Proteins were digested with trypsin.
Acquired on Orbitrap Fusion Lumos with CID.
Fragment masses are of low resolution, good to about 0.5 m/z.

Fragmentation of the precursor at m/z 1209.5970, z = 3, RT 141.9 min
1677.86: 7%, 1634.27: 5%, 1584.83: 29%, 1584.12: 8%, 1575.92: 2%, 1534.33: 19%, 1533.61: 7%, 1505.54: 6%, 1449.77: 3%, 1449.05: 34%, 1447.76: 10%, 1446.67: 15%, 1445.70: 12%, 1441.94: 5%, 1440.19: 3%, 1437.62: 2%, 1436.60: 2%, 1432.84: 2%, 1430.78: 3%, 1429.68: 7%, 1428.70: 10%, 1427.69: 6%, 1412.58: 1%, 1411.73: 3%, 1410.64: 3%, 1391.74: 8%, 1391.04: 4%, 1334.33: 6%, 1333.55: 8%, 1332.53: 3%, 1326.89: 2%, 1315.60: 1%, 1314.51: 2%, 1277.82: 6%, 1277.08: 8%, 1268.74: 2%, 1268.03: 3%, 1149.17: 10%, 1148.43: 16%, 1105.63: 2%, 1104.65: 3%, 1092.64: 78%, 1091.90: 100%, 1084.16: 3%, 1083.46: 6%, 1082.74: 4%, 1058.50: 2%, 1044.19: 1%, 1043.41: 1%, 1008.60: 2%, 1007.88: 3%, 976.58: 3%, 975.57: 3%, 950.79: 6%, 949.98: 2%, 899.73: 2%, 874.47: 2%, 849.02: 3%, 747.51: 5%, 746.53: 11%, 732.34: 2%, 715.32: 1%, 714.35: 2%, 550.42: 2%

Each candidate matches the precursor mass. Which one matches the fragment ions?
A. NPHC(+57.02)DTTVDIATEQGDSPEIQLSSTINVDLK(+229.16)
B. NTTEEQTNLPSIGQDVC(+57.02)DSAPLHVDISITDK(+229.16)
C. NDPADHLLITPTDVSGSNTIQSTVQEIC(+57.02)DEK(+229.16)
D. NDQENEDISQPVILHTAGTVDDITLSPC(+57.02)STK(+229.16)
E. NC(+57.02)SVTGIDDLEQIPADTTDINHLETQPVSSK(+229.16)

Answer: E
Ion matches (b and y): 1 for A, 2 for B, 3 for C, 3 for D and 22 for E.

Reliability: 99%
Peak identities: 746.53: y5, 975.57: y7, 1104.65: y8, 849.02: y13^2+, 949.98: y15^2+, 1091.90: y18^2+, 1148.43: y19^2+, 1277.08: y21^2+, 1333.55: y22^2+, 1391.04: y23^2+, 1533.61: y26^2+, 1584.12: y27^2+, 732.34: b7, 1332.53: b12, 1445.70: b13, 1082.74: y18-H2O^2+, 1427.69: b13-H2O, 1428.70: b13-NH3, 747.51: y5 isotope, 1105.63: y8 isotope, 1429.68: b13-NH3 isotope